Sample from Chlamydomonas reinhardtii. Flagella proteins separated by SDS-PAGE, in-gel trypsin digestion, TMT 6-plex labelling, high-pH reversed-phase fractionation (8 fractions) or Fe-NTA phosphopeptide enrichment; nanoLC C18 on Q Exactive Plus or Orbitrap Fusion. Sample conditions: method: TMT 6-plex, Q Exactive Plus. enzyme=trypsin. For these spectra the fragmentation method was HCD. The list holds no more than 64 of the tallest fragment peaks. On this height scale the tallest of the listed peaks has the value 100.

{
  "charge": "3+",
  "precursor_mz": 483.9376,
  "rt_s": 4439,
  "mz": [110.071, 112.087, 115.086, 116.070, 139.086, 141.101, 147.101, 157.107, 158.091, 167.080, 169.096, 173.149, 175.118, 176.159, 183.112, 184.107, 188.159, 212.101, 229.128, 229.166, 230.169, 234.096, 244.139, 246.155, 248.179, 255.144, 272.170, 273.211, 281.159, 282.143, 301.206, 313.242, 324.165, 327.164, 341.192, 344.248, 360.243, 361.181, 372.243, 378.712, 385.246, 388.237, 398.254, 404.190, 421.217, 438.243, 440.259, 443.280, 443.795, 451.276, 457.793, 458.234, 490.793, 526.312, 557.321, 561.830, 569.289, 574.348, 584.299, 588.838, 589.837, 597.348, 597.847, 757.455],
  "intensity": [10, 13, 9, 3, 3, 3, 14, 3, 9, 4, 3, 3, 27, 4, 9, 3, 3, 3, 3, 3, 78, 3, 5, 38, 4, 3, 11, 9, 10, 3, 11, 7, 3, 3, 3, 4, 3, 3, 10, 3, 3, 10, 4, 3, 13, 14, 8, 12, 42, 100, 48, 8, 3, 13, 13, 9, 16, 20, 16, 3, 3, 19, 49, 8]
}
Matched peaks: 175.118 y1, 301.206 b1, 372.243 b2, 443.280 b3, 557.321 b4, 457.793 b5²⁺, 157.107 y1-H2O, 158.091 y1-NH3, 244.139 y2-H3PO4, 341.192 y3-H3PO4, 438.243 y4-H3PO4, 398.254 y5-H3PO4²⁺, 490.793 y7-H3PO4²⁺, 526.312 y8-H3PO4²⁺, 273.211 a1, 344.248 a2, 451.276 precursor-H3PO4³⁺, 112.087 immonium R-NH3, 230.169 intact tag
Likeliest peptide: [TMT6plex]-AAANK[TMT6plex]PPS[Phospho]R
How sure: 0.99
Mods: a TMT 6/10/11-plex tag on the N-terminus, a TMT 6/10/11-plex tag on K5 and phosphorylation on S8
Formula: C54[13C]8H107N16[15N]2O19P
Calculated mass: 1448.7907 Da
Error: +0.2 ppm
Share of listed intensity explained: 49%
Backbone bonds with an ion: 6 of 8
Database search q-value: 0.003
Organism: Chlamydomonas reinhardtii